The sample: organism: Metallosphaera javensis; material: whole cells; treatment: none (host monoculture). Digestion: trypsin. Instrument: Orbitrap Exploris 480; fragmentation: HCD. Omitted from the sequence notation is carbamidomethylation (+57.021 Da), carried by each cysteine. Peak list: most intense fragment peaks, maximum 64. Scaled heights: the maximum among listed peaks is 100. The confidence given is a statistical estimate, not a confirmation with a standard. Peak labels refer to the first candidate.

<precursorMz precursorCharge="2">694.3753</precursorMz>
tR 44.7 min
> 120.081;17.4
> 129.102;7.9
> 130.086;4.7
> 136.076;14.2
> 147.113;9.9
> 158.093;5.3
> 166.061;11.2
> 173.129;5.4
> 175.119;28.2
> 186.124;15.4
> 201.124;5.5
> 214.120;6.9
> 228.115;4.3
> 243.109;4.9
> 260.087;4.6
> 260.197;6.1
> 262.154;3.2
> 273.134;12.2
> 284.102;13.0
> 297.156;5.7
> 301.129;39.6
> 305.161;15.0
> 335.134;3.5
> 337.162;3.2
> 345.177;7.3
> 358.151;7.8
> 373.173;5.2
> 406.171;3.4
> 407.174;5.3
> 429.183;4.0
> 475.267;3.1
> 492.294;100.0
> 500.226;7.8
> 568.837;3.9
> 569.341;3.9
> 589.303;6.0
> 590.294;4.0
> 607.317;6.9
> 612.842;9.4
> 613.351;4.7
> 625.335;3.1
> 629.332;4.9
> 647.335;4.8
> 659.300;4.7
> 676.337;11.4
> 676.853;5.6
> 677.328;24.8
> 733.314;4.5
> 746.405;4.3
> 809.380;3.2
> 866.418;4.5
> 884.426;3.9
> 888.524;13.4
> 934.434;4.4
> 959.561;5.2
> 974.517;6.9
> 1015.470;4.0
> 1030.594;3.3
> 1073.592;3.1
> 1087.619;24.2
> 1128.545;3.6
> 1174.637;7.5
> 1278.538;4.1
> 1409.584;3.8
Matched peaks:
y1 +K 147.113
y2 +I 260.197
y8 888.524
y9 +A 959.561
y10 +A 1030.594
y11 +G 1087.619
y12 2+ +H 612.842
b2 +YH 301.129
b3 +G 358.151
b4 +A 429.183
b5 +A 500.226
b9 884.426
b10 +M 1015.470
b11 +L 1128.545
y1-H2O 129.102
y1-NH3 130.086
b9-H2O 866.418
a2 273.134
internal-GAAP 297.156
internal-HGAA 337.162
internal-PSLSML 629.332
immonium Y 136.076
Sequences that fit:
* YHGAAPSLSMLIK: 0.99
PTMs: none | Chemical formula: C63H102N16O17S | Calculated mass: 1386.7330 Da | Mass error: +2.2 ppm | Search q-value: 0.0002 | Measured neutral mass: 1386.736 Da | Residues whose order the peaks leave open: P6-S9
Probable second peptide in the scan: NVTVDIVAESNVK, charge 2, m/z 694.37; its peaks: b2 214.120, y6 647.335, y7 746.405, y9 974.517, y11 1174.637